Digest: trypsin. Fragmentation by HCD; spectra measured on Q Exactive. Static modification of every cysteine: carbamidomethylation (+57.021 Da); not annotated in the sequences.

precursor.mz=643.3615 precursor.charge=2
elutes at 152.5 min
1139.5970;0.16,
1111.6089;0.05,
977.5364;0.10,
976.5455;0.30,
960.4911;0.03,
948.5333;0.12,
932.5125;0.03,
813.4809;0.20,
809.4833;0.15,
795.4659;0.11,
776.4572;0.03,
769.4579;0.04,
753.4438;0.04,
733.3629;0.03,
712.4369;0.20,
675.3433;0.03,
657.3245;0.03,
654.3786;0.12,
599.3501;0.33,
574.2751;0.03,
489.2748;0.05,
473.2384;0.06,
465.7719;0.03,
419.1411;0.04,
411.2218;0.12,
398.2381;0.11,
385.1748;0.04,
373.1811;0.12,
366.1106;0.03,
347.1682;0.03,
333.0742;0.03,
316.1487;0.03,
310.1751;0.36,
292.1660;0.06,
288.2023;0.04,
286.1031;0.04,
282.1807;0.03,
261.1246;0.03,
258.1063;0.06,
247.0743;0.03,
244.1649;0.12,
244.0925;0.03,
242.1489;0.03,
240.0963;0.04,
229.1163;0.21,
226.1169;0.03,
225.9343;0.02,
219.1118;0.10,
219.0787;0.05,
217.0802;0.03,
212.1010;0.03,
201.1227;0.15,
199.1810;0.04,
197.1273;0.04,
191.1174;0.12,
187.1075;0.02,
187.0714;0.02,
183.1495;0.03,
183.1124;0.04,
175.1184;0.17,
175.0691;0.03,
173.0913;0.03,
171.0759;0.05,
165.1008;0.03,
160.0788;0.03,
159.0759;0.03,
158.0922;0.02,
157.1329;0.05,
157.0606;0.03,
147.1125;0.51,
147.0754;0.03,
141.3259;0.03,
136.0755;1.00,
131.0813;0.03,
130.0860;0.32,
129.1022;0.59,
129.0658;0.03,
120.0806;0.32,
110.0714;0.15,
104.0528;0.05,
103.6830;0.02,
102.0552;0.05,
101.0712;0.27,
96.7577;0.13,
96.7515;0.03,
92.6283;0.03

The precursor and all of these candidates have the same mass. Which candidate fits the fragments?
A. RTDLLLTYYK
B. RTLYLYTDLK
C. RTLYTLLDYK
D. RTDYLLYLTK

A, i.e. RTDLLLTYYK. The b and y ion matches total 9 for A, 2 for B, 4 for C and 3 for D.

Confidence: secure
Peak annotations:
147.1125 → y1
310.1751 → y2
473.2384 → y3
373.1811 → b3
599.3501 → b5
712.4369 → b6
813.4809 → b7
976.5455 → b8
1139.5970 → b9
129.1022 → y1-18
130.0860 → y1-17
292.1660 → y2-18
1111.6089 → y9-18
795.4659 → b7-18
398.2381 → b7-18(2+)
201.1227 → int(DL-28)
217.0802 → int(TD)
229.1163 → int(DL)
136.0755 → imm Y